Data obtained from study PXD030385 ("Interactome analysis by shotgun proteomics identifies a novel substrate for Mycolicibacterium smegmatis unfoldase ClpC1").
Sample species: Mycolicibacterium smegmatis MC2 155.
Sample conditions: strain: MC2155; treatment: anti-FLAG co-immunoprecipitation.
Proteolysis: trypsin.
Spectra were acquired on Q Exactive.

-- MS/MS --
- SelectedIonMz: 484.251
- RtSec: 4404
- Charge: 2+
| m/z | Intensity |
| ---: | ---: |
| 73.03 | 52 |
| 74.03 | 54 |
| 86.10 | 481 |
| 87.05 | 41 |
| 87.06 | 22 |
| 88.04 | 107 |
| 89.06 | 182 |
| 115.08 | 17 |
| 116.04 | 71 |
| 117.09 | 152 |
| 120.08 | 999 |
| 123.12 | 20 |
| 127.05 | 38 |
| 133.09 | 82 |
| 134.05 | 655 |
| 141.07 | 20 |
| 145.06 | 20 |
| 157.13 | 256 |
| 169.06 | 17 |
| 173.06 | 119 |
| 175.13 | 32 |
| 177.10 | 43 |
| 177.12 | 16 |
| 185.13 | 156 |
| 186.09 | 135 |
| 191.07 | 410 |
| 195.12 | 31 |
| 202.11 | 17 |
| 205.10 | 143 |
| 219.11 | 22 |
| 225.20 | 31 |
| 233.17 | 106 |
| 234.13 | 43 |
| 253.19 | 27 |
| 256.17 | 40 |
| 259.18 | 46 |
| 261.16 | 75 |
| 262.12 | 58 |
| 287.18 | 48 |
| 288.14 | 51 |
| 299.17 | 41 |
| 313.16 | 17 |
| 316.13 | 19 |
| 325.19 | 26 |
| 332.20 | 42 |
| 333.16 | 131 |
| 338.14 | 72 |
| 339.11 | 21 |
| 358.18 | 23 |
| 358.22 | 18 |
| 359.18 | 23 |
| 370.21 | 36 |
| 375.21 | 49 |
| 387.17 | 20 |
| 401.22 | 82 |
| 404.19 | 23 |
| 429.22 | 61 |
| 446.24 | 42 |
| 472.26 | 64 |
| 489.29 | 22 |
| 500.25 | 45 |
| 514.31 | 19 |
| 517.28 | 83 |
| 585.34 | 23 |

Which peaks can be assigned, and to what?
120.08 immonium F | 134.05 y1 | 86.10 immonium L/I | 191.07 y2 | 157.13 a2 | 185.13 b2 | 205.10 int. FG | 186.09 int. AN | 333.16 int. ANF | 173.06 y2-H2O | 88.04 immonium D | 233.17 int. FL-CO | 517.28 b5 | 261.16 int. FL | 338.14 y3 | 116.04 y1-H2O | 262.12 int. NF | 375.21 int. NFL | 500.25 b5-NH3 | 234.13 int. NF-CO | 446.24 int. LANF | 299.17 int. LAN | 256.17 b3 | 370.21 b4 | 489.29 a5 | 87.06 immonium N

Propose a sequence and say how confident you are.
ALANFLFGD - almost certain

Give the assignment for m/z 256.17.
The peak at m/z 256.17 is the ion b3, which here means the first 3 residues (ALA), charge 1+.

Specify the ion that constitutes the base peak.
For m/z 120.08, the assignment is immonium F: the immonium ion of phenylalanine.